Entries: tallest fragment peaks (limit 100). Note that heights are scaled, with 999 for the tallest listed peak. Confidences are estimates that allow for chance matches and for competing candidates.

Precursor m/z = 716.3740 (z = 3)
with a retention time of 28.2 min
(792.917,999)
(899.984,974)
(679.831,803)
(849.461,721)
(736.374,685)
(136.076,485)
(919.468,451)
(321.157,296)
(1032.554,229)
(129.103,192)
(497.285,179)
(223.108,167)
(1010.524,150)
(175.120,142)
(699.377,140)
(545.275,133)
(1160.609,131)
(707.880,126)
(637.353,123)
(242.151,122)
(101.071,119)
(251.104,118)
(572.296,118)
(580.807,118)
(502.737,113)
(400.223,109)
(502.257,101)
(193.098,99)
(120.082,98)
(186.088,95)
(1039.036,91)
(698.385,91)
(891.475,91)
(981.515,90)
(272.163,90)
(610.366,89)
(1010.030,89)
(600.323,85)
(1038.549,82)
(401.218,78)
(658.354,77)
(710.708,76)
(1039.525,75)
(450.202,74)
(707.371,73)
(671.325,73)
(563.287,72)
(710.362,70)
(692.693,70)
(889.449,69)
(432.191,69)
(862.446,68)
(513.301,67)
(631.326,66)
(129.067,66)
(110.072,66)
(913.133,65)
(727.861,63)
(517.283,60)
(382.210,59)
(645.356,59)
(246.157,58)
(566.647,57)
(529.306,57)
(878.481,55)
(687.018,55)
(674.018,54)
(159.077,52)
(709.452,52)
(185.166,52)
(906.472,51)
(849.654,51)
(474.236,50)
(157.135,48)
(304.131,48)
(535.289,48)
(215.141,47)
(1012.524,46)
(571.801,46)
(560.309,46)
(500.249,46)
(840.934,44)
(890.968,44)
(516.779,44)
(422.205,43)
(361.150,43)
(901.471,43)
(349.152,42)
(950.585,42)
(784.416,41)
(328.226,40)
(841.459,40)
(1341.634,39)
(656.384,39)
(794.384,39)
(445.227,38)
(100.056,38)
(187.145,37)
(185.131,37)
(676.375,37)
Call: AGGYTLLLPKEDRYYMTR
Estimated confidence: 99%
Calculated mass: 2146.0881 Da | Bond coverage: 11 of 17 | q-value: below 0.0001
Marked peaks: 792.917 (y12++), 899.984 (y14++), 679.831 (y10++), 849.461 (y13++), 736.374 (y11++), 136.076 (imm. Y), 321.157 (a4+), 1010.524 (y16++ M+1), 175.120 (y1+), 699.377 (b13-NH3++), 545.275 (b6-H2O+), 101.071 (a2+), 502.737 (y7++), 186.088 (b3+), 891.475 (y14-NH3++), 981.515 (y15++), 1010.030 (y16++), 1038.549 (y17++), 658.354 (b7-H2O+), 450.202 (b5+), 671.325 (y10-NH3++), 563.287 (b6+), 710.362 (parent-H2O+++), 692.693 (y17+++), 889.449 (y6+), 432.191 (b5-H2O+), 862.446 (b15-NH3++), 129.067 (b2+), 727.861 (y11-NH3++), 535.289 (a6+), 215.141 (internal TL), 890.968 (y14-H2O++), 422.205 (a5+), 349.152 (b4+), 328.226 (internal TLL), 1341.634 (y10-NH3+), 445.227 (y6++), 187.145 (internal TL-CO), 676.375 (b7+)

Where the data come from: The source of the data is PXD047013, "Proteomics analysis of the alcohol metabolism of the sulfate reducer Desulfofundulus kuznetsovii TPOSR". This sample is of Desulfofundulus sp. TPOSR origin. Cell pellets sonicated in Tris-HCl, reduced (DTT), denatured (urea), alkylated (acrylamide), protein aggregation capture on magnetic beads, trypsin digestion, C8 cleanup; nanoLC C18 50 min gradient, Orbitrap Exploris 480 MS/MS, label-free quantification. Sample conditions: strain: TPOSR (DSM 110707); genome: GCF_011393055.1; material: cells; treatment: lactate (20 mM) as electron donor; time: mid-exponential phase. The enzyme used for digestion was trypsin. The mass spectrometer used was Orbitrap Exploris 480, with HCD as the fragmentation method.